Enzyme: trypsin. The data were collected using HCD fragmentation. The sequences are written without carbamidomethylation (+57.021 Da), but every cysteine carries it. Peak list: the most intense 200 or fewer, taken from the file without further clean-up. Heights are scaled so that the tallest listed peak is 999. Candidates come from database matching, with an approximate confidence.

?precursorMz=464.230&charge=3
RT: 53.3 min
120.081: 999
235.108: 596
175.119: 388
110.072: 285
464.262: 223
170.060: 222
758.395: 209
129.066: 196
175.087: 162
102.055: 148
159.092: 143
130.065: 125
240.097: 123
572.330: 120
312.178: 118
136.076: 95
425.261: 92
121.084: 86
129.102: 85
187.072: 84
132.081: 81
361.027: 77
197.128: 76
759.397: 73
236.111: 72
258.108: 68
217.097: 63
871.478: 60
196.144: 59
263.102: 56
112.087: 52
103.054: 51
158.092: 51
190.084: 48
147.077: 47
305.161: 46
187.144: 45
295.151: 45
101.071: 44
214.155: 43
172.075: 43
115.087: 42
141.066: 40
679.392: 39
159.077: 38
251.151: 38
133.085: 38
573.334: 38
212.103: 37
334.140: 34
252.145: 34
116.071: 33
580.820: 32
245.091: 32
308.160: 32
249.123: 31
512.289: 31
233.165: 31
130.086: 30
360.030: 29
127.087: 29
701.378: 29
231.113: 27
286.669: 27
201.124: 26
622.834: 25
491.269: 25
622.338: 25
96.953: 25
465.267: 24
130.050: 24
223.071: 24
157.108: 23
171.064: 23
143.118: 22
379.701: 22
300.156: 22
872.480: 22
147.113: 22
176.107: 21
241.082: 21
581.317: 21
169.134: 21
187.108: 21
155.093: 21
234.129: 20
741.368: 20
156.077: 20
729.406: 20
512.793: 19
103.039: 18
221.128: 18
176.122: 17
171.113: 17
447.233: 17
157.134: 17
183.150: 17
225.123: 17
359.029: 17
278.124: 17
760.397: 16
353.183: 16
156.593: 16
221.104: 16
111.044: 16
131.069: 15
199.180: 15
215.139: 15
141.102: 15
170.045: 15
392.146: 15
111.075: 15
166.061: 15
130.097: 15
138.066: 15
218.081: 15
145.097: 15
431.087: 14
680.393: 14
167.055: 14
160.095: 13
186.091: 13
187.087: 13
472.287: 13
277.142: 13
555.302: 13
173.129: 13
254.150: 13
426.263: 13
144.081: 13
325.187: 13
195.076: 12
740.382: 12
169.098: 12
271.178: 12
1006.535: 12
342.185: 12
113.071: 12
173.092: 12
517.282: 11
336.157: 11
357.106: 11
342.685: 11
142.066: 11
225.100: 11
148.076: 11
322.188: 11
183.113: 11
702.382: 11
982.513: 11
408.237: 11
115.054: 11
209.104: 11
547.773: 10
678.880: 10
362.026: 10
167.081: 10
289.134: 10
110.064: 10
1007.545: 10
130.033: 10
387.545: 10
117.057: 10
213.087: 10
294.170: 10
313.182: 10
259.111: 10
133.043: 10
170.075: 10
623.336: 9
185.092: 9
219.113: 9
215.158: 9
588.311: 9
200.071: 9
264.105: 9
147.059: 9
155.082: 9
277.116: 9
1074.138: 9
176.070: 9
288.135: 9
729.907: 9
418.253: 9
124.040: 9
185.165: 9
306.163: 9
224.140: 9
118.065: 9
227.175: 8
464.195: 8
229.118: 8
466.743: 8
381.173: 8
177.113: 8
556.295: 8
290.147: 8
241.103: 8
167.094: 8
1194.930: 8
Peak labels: [(120.081, "imm. F"), (235.108, "a2"), (175.119, "y1"), (110.072, "imm. H"), (758.395, "y6"), (102.055, "imm. E"), (240.097, "internal EQ-H2O"), (572.330, "y4"), (312.178, "y2"), (425.261, "y3"), (121.084, "imm. F M+1"), (187.072, "internal GE"), (759.397, "y6 M+1"), (236.111, "a2 M+1"), (258.108, "internal EQ"), (871.478, "y7"), (263.102, "b2"), (112.087, "imm. R-NH3"), (158.092, "y1-NH3"), (295.151, "y2-NH3"), (101.071, "imm. Q"), (159.077, "internal GE-CO"), (251.151, "internal LH"), (573.334, "y4 M+1"), (334.140, "internal GEF"), (245.091, "b2-H2O"), (249.123, "internal FE-CO"), (701.378, "y5"), (286.669, "y4(2+)"), (491.269, "y8-H2O(2+)"), (157.108, "y1-H2O"), (143.118, "internal IG-CO"), (379.701, "y6(2+)"), (300.156, "internal IGE"), (872.480, "y7 M+1"), (741.368, "y6-NH3"), (176.122, "y1 M+1"), (171.113, "internal IG"), (760.397, "y6 M+2"), (156.593, "y2(2+)"), (392.146, "b3"), (111.075, "imm. H M+1"), (555.302, "y4-NH3"), (426.263, "y3 M+1"), (740.382, "y6-H2O"), (342.185, "y5-H2O(2+)"), (702.382, "y5 M+1"), (982.513, "y8-NH3"), (408.237, "y3-NH3"), (294.170, "y2-H2O"), (313.182, "y2 M+1"), (259.111, "internal EQ M+1"), (264.105, "b2 M+1"), (277.116, "internal FE"), (241.103, "internal EQ-H2O M+1")]
Rank 1: DFEQIGEFLHR, probability 99%
Modifications: none | Share of listed intensity explained: 53% | Order not fixed by the main ion series: D1-F2